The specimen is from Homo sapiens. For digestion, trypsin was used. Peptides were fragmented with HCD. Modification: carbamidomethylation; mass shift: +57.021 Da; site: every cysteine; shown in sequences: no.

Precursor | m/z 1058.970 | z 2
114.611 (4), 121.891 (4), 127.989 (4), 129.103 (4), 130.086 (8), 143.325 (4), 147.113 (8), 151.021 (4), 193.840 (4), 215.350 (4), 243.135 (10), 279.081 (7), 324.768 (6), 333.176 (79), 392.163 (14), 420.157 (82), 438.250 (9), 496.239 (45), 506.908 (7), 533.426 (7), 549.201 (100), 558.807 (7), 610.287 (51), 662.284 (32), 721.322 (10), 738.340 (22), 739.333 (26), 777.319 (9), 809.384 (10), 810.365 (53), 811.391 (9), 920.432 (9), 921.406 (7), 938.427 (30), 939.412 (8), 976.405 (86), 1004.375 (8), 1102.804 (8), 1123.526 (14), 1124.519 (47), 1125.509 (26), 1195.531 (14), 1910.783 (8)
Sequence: CYLELDQAWQAQ[Deamidated]NYGEK
Assignment confidence: 60%
Alternative assignments: CYLELDQAWQ[Deamidated]AQNYGEK (prob. 35%); CYLELDQAWQAQN[Deamidated]YGEK (prob. 5%)
Taxon: Homo sapiens | Observed mass: 2115.925 Da
Fragment assignments (first sequence): y1-H2O = 129.103, y1-NH3 = 130.086, y1 = 147.113, LE internal = 243.135, y3 = 333.176, y4 = 496.239, y5 = 610.287, y6-H2O = 721.322, y6 = 739.333, y7 = 810.365, y8-NH3 = 921.406, y8 = 938.427, b8-NH3 = 976.405, y9 = 1124.519, y10 = 1195.531